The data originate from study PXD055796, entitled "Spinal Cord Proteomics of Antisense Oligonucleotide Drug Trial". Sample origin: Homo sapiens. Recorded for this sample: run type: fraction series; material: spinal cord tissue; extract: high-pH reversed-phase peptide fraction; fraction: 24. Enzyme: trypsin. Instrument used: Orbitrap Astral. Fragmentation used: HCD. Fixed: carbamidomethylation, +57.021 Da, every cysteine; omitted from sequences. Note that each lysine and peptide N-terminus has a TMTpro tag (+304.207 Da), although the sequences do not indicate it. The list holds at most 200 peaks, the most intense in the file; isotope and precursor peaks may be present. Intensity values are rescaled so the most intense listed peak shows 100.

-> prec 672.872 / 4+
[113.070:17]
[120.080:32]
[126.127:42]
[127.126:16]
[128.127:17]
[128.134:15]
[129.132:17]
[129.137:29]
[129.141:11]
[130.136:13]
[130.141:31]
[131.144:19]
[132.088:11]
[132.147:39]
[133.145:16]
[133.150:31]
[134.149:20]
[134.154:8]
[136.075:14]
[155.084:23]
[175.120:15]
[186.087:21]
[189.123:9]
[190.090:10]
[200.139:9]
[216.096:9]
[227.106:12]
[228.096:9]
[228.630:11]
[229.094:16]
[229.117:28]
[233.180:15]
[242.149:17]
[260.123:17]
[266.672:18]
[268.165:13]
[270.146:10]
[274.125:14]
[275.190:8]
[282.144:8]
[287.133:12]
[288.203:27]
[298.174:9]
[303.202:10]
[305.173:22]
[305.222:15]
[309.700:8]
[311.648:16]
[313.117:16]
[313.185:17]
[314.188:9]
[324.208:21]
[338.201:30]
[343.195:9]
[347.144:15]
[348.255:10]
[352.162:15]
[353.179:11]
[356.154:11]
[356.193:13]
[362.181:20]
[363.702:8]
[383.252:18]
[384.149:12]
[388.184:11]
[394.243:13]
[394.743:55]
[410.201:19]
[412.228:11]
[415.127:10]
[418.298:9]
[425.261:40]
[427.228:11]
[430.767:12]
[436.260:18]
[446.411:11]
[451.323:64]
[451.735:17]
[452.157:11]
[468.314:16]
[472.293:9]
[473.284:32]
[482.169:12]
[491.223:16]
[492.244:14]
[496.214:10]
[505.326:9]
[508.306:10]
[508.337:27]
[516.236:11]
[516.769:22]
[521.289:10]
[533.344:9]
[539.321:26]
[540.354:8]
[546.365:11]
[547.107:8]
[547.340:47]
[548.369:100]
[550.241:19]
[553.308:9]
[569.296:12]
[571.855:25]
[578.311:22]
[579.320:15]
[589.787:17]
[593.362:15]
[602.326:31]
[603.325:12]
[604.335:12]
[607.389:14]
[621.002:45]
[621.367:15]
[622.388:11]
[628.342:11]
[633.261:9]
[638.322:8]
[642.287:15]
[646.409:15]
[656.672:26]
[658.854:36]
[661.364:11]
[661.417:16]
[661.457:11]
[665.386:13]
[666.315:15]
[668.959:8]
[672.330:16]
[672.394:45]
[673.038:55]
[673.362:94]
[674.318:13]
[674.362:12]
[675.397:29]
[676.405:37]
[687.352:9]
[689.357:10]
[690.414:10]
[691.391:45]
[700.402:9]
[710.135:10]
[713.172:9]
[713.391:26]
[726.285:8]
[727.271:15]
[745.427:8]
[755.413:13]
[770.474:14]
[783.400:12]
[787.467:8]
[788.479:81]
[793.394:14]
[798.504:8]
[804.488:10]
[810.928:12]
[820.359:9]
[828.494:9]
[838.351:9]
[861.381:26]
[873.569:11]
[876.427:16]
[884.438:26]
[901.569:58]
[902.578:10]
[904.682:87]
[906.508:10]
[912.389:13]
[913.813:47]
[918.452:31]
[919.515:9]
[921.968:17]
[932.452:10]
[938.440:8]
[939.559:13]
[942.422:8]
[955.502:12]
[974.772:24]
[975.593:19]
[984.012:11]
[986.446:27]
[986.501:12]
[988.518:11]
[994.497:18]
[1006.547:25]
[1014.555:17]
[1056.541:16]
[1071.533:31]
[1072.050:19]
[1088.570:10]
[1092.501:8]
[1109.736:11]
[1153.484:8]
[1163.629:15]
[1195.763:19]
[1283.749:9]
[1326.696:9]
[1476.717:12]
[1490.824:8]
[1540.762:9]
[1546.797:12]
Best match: ELQLILQALGTSQANMAEGQLR [strong]
PTMs: only the fixed ones | Elemental formula: C109[13C]7H199N31[15N]2O37S | Monoisotopic mass: 2687.4601 Da | Intensity explained: 20% | Bonds covered: 10 of 21 | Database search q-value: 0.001 | Order taken from the database: E1-L2, L6-Q7, A8-A14, N15-A17, G19-Q20
Ions assigned:
* 126.13 = reporter
* 127.13 = reporter
* 128.13 = reporter
* 128.13 = reporter
* 129.13 = reporter
* 129.14 = reporter
* 129.14 = reporter
* 130.14 = reporter
* 130.14 = reporter
* 131.14 = reporter
* 132.15 = reporter
* 133.15 = reporter
* 133.15 = reporter
* 134.15 = reporter
* 134.15 = reporter
* 175.12 = y1
* 228.63 = y4-17^2+
* 288.20 = y2
* 473.28 = y4
* 547.34 = b2
* 602.33 = y5
* 603.33 = y5 M+1
* 675.40 = b3
* 770.47 = b4-18
* 788.48 = b4
* 873.57 = a5
* 901.57 = b5
* 902.58 = b5 M+1
* 918.45 = y8
* 1546.80 = y15